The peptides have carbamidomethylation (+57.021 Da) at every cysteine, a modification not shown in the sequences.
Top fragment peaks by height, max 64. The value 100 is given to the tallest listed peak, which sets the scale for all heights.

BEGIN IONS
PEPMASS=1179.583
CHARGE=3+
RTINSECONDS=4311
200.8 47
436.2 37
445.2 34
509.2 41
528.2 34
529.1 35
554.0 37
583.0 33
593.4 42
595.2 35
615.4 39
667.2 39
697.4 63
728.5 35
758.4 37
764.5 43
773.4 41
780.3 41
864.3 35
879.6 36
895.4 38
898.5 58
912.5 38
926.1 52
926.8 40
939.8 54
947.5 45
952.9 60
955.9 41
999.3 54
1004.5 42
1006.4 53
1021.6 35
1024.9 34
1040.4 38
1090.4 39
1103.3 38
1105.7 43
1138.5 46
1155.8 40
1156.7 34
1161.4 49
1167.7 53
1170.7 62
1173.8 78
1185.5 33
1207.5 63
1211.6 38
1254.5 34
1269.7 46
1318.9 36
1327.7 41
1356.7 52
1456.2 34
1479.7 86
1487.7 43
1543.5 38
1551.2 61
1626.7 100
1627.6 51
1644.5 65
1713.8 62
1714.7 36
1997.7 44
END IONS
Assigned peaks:
* 436.2 = b4
* 445.2 = y3
* 758.4 = y6
* 912.5 = b16(2+)
* 926.1 = y18(2+)
* 955.9 = b17(2+)
* 999.3 = y19(2+)
* 1006.4 = y8
* 1105.7 = y21(2+)
* 1173.8 = p-H2O(3+)
* 1207.5 = y11 or y23(2+)
* 1327.7 = b12
* 1356.7 = y26(2+)
* 1479.7 = y15
* 1487.7 = y28(2+)
* 1551.2 = y29(2+)
* 1626.7 = y16
* 1627.6 = y16 13C
* 1644.5 = y31(2+)
* 1713.8 = y17
* 1714.7 = y17 13C
Sequence: K[Label:13C(6)15N(2)]LADQCTGLQGFLVFHSFGGGTGSGFTSLLMER[Label:13C(6)15N(4)]
Posterior probability: 0.90
Elemental formula: C144[13C]12H240N36[15N]6O47S2 | Calculated mass: 3535.7347 Da | Backbone bonds with an ion: 13 of 32 | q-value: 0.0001 | Precursor neutral mass: 3535.727 Da | Order not shown by the fragments: K1-L2, A3-D4, C6-T7, G8-F12, L13-V14, G19-G25, F26-T27, S28-L30, M31-R33

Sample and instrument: Origin (species): Homo sapiens. Recorded for this sample: strain: HEK293 Flp-In T-REx; material: whole cell lysate; medium: SILAC DMEM high glucose with 10% dialyzed FBS; time: 72 h after siRNA transfection; silac mix: TRABD siRNA versus non-targeting siRNA. Digestion of the proteins employed trypsin. The instrument in this experiment was Orbitrap Ascend; ions were fragmented by HCD. Fragment m/z values are accurate only to about 0.5.